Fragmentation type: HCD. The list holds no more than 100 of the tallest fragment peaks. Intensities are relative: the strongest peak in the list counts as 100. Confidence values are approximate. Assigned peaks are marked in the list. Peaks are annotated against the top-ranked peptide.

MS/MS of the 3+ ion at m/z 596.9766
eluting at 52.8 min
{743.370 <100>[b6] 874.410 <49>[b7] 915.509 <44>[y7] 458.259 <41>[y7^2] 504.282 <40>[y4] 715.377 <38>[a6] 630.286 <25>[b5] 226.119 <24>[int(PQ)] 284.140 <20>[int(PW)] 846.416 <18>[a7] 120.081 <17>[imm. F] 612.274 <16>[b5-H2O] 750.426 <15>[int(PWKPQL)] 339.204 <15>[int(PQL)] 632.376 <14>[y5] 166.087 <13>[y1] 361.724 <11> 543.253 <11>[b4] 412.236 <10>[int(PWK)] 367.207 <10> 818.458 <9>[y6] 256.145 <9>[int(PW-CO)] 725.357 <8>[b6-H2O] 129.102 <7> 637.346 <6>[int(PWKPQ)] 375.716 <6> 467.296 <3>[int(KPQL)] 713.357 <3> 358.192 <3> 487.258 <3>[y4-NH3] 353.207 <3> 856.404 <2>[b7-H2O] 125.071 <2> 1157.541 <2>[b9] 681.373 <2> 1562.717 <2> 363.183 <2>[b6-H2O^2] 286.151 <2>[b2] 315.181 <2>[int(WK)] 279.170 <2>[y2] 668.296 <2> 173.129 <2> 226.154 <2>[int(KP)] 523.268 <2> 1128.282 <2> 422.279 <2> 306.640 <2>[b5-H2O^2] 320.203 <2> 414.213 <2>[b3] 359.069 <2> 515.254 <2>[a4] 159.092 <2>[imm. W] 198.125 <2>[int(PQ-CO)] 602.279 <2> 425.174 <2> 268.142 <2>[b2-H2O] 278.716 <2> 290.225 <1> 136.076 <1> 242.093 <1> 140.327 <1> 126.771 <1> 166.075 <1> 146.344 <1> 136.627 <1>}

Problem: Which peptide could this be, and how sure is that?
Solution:
1. ERQESLMPWKPQLF	99%